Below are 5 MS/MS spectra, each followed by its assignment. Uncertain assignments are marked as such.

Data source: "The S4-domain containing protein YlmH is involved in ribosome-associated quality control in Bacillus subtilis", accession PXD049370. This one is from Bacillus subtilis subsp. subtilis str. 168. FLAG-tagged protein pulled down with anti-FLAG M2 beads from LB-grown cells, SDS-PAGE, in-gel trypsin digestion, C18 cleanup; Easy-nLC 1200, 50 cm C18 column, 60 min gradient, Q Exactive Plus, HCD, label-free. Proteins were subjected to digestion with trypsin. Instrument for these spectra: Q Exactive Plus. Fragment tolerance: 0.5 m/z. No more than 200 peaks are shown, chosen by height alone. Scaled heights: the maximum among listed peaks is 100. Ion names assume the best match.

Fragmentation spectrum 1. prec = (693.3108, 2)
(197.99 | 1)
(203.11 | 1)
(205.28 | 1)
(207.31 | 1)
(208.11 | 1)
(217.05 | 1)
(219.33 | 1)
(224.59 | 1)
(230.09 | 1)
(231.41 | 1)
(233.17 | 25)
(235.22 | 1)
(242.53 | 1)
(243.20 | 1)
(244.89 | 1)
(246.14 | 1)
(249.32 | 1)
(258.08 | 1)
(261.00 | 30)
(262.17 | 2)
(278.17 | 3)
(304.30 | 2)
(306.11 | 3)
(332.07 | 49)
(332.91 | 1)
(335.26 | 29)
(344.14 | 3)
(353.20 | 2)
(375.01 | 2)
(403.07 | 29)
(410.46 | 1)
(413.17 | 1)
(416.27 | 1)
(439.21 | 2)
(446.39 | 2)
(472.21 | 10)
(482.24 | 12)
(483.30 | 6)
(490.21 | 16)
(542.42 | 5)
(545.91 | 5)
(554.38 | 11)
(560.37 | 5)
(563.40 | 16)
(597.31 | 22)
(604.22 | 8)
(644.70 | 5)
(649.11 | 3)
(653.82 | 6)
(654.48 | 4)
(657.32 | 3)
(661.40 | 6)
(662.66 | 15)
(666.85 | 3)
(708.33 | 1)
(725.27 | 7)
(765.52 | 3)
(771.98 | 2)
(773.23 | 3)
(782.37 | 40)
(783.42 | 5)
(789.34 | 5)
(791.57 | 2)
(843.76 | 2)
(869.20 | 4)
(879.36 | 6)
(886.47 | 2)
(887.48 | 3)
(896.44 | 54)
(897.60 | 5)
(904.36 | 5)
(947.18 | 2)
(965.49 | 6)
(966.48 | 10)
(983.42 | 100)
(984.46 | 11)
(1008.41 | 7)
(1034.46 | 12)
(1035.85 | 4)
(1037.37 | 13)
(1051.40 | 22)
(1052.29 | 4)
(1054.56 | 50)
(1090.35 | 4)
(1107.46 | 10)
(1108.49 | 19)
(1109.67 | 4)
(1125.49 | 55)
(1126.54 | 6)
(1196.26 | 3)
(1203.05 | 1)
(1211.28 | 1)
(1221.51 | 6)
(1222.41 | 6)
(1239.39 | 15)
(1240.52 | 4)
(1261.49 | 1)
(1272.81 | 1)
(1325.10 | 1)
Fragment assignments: 278.17 y(2)+ +MK, 335.26 y(3)+ +G, 482.24 y(4)+ +F, 597.31 y(5)+ +D, 725.27 y(6)+ +Q, 782.37 y(7)+ +G, 896.44 y(8)+ +N, 983.42 y(9)+ +S, 1054.56 y(10)+ +A, 1125.49 y(11)+ +A, 563.40 y(11)++, 261.00 b(2)+ +(+26)-SF, 332.07 b(3)+ +A, 403.07 b(4)+ +A, 490.21 b(5)+ +S, 604.22 b(6)+ +N, 661.40 b(7)+ +G, 789.34 b(8)+ +Q, 904.36 b(9)+ +D, 1051.40 b(10)+ +F, 1108.49 b(11)+ +G, 1239.39 b(12)+ +M, 879.36 y(8)-NH3+, 965.49 y(9)-H2O+, 966.48 y(9)-NH3+, 1037.37 y(10)-NH3+, 1107.46 y(11)-H2O+, 554.38 y(11)-H2O++, 472.21 b(5)-H2O+, 886.47 b(9)-H2O+, 887.48 b(9)-NH3+, 1034.46 b(10)-NH3+, 1090.35 b(11)-H2O+, 1221.51 b(12)-H2O+, 1222.41 b(12)-NH3+, 233.17 a(2)+, 304.30 a(3)+, 783.42 y(7)+ isotope, 897.60 y(8)+ isotope, 984.46 y(9)+ isotope, 1052.29 b(10)+ isotope, 1109.67 b(11)+ isotope, 1126.54 y(11)+ isotope, 1240.52 b(12)+ isotope
Leading candidate: (+26)-SFAASNGQDFGMK
ID confidence: very likely, 85%
Modified residues: an acetaldehyde adduct on the N-terminus; Protein: DNA topoisomerase 4 subunit A (parC, Q45066); Order taken from the database: S1-F2

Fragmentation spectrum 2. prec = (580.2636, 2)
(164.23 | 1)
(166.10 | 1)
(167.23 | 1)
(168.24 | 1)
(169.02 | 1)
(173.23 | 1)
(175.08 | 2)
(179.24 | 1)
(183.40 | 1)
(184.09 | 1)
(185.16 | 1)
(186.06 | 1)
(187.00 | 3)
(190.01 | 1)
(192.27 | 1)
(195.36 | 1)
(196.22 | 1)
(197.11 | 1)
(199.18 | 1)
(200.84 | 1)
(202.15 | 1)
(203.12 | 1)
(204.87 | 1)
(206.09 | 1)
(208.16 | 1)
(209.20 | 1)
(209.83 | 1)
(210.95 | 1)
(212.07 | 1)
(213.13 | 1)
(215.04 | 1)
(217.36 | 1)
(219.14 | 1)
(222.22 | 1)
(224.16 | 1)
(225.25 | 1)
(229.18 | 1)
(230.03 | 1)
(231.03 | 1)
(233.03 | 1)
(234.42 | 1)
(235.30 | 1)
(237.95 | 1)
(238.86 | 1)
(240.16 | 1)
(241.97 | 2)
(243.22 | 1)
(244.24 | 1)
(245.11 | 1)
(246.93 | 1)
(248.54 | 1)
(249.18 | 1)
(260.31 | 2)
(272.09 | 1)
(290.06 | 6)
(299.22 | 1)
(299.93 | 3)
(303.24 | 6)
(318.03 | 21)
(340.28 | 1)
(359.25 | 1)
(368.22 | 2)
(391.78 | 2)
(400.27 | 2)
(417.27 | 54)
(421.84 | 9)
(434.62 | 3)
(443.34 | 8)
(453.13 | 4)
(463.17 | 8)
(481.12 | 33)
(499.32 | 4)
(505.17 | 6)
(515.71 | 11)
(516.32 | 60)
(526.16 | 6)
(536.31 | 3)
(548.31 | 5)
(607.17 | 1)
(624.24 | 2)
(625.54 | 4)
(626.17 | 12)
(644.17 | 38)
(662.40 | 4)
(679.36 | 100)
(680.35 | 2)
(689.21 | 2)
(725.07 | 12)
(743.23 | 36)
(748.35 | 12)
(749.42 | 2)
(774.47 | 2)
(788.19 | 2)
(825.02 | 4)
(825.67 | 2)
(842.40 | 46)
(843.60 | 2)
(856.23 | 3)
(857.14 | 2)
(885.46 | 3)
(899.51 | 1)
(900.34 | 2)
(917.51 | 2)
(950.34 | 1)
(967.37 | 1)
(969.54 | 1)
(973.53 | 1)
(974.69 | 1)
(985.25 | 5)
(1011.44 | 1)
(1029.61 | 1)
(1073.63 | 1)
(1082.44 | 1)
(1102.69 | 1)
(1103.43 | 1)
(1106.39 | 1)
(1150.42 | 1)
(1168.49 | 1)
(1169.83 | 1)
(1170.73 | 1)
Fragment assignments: 303.24 y(2)+ +QR, 417.27 y(3)+ +N, 516.32 y(4)+ +V, 679.36 y(5)+ +Y, 842.40 y(6)+ +Y, 421.84 y(6)++, 515.71 y(8)++ +GM, 187.00 b(2)+ +(ac)-SG, 318.03 b(3)+ +M, 481.12 b(4)+ +Y, 644.17 b(5)+ +Y, 743.23 b(6)+ +V, 985.25 b(8)+ +NQ, 400.27 y(3)-NH3+, 499.32 y(4)-NH3+, 662.40 y(5)-NH3+, 299.93 b(3)-H2O+, 463.17 b(4)-H2O+, 626.17 b(5)-H2O+, 290.06 a(3)+, 453.13 a(4)+, 680.35 y(5)+ isotope
Leading candidate: (ac)-SGMYYVNQR
ID confidence: very likely, 90%
Modified residues: acetylation on the N-terminus; Formula: C50H74N14O16S; Protein: Small ribosomal subunit protein uS2 (rpsB, P21464); Order taken from the database: none

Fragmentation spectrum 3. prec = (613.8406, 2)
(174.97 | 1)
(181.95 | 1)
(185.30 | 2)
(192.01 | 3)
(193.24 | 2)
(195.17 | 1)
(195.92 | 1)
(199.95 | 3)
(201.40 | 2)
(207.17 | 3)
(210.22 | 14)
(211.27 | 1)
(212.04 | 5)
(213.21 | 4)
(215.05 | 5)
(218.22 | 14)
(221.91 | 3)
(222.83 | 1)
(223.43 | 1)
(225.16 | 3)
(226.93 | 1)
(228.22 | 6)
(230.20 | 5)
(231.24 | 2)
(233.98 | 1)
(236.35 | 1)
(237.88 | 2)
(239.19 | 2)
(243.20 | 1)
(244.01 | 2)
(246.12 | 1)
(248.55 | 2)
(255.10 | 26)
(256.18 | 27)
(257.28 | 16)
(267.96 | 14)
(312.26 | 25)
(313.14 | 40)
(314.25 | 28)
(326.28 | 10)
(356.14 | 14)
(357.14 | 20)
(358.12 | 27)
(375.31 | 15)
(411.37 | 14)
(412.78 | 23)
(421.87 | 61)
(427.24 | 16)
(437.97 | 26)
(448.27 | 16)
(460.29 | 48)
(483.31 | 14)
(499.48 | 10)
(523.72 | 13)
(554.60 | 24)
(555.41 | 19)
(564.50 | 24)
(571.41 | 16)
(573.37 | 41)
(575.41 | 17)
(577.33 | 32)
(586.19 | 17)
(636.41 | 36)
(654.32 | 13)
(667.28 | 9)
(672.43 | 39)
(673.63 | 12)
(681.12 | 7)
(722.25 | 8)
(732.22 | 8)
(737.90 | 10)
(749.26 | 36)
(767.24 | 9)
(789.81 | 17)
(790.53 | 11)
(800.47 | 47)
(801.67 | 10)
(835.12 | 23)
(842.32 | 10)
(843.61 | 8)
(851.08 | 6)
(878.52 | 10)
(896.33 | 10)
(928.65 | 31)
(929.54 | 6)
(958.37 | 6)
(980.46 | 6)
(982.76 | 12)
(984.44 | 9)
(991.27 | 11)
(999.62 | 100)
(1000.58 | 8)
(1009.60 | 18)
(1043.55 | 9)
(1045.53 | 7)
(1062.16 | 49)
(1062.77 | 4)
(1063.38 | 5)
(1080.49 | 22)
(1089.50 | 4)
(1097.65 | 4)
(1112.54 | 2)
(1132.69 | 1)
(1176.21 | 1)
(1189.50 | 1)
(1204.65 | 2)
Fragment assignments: 218.22 y(2)+ +AK, 460.29 y(4)+ +EL, 573.37 y(5)+ +I, 672.43 y(6)+ +V, 800.47 y(7)+ +Q, 928.65 y(8)+ +Q, 999.62 y(9)+ +A, 564.50 y(10)++ +Q, 228.22 b(2)+ +(ac)-GQ, 427.24 b(4)+ +AQ, 654.32 b(6)+ +QV, 896.33 b(8)+ +IE, 1009.60 b(9)+ +L, 1080.49 b(10)+ +A, 313.14 y(3)-H2O+, 636.41 b(6)-H2O+, 878.52 b(8)-H2O+, 929.54 y(8)+ isotope, 1000.58 y(9)+ isotope
Leading candidate: (ac)-GQAQQVIELAK
ID confidence: very likely, 90%
Modified residues: acetylation on the N-terminus; Formula: C53H91N15O18; Protein: Putative TrmH family tRNA/rRNA methyltransferase YacO (yacO, Q06753); Order taken from the database: none

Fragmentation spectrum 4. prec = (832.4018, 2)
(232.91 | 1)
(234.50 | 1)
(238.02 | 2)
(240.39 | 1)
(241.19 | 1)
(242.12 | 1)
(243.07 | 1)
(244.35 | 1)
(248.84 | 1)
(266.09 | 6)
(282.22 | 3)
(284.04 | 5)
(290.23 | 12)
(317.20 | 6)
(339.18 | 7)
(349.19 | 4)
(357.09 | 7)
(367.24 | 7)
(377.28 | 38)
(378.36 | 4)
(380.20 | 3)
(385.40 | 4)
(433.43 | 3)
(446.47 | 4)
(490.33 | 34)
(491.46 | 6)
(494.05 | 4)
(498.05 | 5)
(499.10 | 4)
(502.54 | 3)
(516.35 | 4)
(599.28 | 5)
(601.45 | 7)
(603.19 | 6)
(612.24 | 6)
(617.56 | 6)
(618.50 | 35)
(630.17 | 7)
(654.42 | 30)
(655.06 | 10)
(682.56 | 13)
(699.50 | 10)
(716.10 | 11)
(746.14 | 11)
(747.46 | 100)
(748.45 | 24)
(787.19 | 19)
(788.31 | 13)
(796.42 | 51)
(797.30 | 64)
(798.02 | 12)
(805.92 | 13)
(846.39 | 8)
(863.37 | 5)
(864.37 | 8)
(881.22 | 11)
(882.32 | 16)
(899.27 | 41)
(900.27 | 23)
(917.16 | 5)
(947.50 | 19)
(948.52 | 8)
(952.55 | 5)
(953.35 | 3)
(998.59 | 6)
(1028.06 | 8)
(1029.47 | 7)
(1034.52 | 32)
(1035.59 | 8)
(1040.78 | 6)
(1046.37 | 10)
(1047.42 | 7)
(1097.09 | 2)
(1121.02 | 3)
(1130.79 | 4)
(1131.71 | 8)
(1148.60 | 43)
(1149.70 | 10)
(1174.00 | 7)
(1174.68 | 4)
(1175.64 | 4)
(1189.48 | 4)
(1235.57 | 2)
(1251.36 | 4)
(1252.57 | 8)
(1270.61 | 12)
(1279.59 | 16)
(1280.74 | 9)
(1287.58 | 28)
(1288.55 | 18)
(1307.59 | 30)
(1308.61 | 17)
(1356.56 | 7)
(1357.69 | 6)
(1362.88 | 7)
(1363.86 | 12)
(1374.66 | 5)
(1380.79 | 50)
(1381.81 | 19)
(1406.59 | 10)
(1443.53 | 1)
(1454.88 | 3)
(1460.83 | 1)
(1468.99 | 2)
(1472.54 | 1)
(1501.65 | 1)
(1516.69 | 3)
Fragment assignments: 290.23 y(2)+ +DR, 377.28 y(3)+ +S, 490.33 y(4)+ +L, 618.50 y(5)+ +Q, 747.46 y(6)+ +E, 846.39 y(7)+ +V, 947.50 y(8)+ +T, 1034.52 y(9)+ +S, 1148.60 y(10)+ +N, 1279.59 y(11)+ +M, 1380.79 y(12)+ +T, 385.40 b(3)+ +(ac)-LQT, 516.35 b(4)+ +M, 1174.68 b(10)+, 1287.58 b(11)+ +L, 1374.66 b(12)+ +S, 601.45 y(5)-NH3+, 746.14 y(13)-H2O++, 367.24 b(3)-H2O+, 612.24 b(5)-H2O+, 699.50 b(6)-H2O+, 1029.47 b(9)-NH3+, 1270.61 b(11)-NH3+, 378.36 y(3)+ isotope, 491.46 y(4)+ isotope, 748.45 y(6)+ isotope, 948.52 y(8)+ isotope, 1035.59 y(9)+ isotope, 1149.70 y(10)+ isotope, 1280.74 y(11)+ isotope, 1288.55 b(11)+ isotope, 1381.81 y(12)+ isotope
Leading candidate: (ac)-LQTMNSTVEQLSDR
ID confidence: likely, 65%

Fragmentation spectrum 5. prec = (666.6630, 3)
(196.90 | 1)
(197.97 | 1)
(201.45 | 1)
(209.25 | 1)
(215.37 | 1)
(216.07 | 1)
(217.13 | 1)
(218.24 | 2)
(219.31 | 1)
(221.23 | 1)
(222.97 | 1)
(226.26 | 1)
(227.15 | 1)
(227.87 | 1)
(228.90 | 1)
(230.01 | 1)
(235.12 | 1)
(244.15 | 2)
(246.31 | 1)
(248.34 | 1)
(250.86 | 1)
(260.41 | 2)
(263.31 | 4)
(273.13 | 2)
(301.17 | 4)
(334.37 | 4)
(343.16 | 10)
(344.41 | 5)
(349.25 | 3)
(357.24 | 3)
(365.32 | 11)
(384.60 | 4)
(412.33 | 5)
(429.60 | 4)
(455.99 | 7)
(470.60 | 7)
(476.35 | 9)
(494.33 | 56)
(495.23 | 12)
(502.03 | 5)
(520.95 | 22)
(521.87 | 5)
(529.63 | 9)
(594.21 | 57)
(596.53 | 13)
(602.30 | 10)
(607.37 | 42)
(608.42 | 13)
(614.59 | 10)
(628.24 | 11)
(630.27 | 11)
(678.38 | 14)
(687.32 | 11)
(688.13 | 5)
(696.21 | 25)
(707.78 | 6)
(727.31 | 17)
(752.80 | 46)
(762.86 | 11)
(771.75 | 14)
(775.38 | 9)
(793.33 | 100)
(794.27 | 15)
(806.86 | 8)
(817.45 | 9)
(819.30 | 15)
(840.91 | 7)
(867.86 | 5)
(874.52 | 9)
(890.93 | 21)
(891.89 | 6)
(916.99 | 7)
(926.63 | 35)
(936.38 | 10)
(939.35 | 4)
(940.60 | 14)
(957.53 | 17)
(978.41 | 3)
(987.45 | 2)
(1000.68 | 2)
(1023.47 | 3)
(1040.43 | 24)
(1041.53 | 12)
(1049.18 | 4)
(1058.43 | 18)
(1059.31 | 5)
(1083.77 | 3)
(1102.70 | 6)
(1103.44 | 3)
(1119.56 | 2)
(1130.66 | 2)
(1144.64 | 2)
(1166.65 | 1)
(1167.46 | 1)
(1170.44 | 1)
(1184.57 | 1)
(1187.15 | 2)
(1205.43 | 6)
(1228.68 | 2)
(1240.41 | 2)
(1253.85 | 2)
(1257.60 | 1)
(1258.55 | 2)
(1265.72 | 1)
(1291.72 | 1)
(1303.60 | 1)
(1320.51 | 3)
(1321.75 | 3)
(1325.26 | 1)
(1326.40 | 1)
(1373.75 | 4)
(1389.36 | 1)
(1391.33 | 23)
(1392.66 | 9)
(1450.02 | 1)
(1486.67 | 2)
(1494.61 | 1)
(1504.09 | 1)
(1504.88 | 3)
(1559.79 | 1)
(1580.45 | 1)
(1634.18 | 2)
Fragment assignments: 218.24 y(2)+ +AK, 365.32 y(3)+ +M(ox), 494.33 y(4)+ +E, 607.37 y(5)+ +I, 678.38 y(6)+ +A, 793.33 y(7)+ +D, 940.60 y(8)+ +F, 771.75 y(14)++, 343.16 b(3)+ +VN(deam)Q, 614.59 b(6)+ +IGT, 727.31 b(7)+ +L, 957.53 b(9)+ +TE, 1058.43 b(10)+ +T, 529.63 b(10)++, 1320.51 b(12)+ +FD, 696.21 b(13)++ +A, 1504.88 b(14)+ +I, 752.80 b(14)++, 817.45 b(15)++ +E, 890.93 b(16)++ +M(ox), 926.63 b(17)++ +A, 476.35 y(4)-H2O+, 775.38 y(7)-H2O+, 1023.47 y(9)-H2O+, 762.86 y(14)-H2O++, 594.21 b(11)-H2O++, 1373.75 b(13)-H2O+, 687.32 b(13)-H2O++, 495.23 y(4)+ isotope, 608.42 y(5)+ isotope, 794.27 y(7)+ isotope, 1059.31 b(10)+ isotope
Leading candidate: VN(deam)QIGTLTETFDAIEM(ox)AK
ID confidence: likely, 65%
Runners-up: VNQ(deam)IGTLTETFDAIEM(ox)AK, long shot, 35%
The site of the modification is ambiguous.
Protein: Enolase (eno, P37869)